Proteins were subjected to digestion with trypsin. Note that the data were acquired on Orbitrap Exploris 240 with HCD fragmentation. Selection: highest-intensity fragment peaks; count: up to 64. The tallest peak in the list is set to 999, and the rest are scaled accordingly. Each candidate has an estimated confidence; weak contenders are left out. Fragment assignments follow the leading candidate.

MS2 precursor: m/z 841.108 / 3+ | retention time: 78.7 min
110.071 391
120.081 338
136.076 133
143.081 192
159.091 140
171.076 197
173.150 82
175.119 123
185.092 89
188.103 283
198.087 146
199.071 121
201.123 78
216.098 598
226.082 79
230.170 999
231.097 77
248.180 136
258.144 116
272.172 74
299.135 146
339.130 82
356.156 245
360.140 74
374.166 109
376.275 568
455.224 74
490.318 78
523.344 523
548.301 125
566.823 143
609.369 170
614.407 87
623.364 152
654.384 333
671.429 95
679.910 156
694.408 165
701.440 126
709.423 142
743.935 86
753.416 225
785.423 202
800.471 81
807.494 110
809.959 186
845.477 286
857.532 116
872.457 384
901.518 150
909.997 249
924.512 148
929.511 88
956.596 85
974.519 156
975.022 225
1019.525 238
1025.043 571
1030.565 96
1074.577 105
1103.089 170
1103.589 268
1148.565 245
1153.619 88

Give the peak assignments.
120.081 -> immonium F, 188.103 -> a2, 198.087 -> b2-H2O, 199.071 -> b2-NH3, 201.123 -> VT internal, 216.098 -> b2, 230.170 -> cleaved tag, 231.097 -> TE internal, 258.144 -> TGV internal, 299.135 -> b3-H2O, 356.156 -> b4-H2O, 360.140 -> TEE internal, 374.166 -> b4, 376.275 -> y1, 455.224 -> b5-H2O, 523.344 -> y2, 654.384 -> y3, 671.429 -> EALK(+229.16) internal, 753.416 -> y8²⁺, 785.423 -> y4, 809.959 -> y9²⁺, 845.477 -> y10²⁺, 872.457 -> y5, 909.997 -> y11²⁺, 974.519 -> y12²⁺, 975.022 -> y12²⁺ 13C, 1019.525 -> y6, 1025.043 -> y13²⁺, 1074.577 -> y14²⁺, 1103.089 -> y15²⁺, 1103.589 -> y15²⁺ 13C, 1148.565 -> y7, 1153.619 -> y16²⁺

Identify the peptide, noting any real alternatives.
- NTTGVTEEALK(+229.16)EFSMMFK(+229.16) (prob. 0.99)

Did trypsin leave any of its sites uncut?
1, namely after K11.

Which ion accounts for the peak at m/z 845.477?
The ion y10²⁺ gives the peak at m/z 845.477; it corresponds to the last 10 residues (ALKEFSMMFK), charge 2+.

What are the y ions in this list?
y1, y2, y3, y4, y5, y6, y7, y8, y9, y10, y11, y12, y13, y14, y15 and y16.

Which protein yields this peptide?
Spectrin alpha chain, non-erythrocytic 1 (Sptan1, P16546), residues 2316 to 2333.